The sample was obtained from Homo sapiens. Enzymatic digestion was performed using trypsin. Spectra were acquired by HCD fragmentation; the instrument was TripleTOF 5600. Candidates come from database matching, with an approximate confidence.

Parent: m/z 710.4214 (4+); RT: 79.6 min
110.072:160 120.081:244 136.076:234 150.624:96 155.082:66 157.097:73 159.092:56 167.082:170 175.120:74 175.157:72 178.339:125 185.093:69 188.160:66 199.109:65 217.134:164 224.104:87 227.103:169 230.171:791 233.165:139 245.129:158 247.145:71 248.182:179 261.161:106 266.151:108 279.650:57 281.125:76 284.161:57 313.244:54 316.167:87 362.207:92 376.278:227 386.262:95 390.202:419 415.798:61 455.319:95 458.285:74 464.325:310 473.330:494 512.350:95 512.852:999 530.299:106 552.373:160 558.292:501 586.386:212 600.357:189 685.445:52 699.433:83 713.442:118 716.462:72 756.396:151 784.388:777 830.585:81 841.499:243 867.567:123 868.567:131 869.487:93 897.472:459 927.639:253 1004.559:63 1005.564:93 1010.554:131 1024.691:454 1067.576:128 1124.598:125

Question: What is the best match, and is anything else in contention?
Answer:
1. (+229.16)-C(+57.02)PAPELLGGPSVFLFPPK(+229.16)PK(+229.16) - confident, 99%

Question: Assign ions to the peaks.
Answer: 120.081 is immonium F; 155.082 is internal-GP; 157.097 is internal-PS-CO; 167.082 is internal-PS-H2O; 185.093 is internal-PS; 199.109 is internal-PE-CO; 217.134 is internal-FP-CO; 227.103 is internal-PE; 230.171 is whole tag; 233.165 is internal-FL-CO; 245.129 is internal-FP; 247.145 is internal-VF; 261.161 is internal-FL; 266.151 is internal-PAP; 284.161 is internal-PSV; 362.207 is a1+; 376.278 is y1+; 390.202 is b1+; 415.798 is y3++; 455.319 is y2-H2O+; 464.325 is y4++; 473.330 is y2+; 512.852 is y5++; 530.299 is a3+; 552.373 is internal-PPK(+229.16); 558.292 is b3+; 586.386 is y6++; 716.462 is y8++; 756.396 is a5+; 784.388 is b5+; 830.585 is y3+; 897.472 is b6+; 927.639 is y4+; 1010.554 is b7+; 1024.691 is y5+; 1067.576 is b8+; 1124.598 is b9+

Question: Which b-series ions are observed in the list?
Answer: b1, b3, b5, b6, b7, b8 and b9.

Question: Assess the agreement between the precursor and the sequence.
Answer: Against the calculated m/z of 710.4194, the error is +2.8 ppm.

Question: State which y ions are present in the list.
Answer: y1, y2, y3, y4, y5, y6 and y8.

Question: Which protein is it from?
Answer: Immunoglobulin gamma-1 heavy chain (P0DOX5), residues 231 to 250; it is shared, with other genes numbering 2.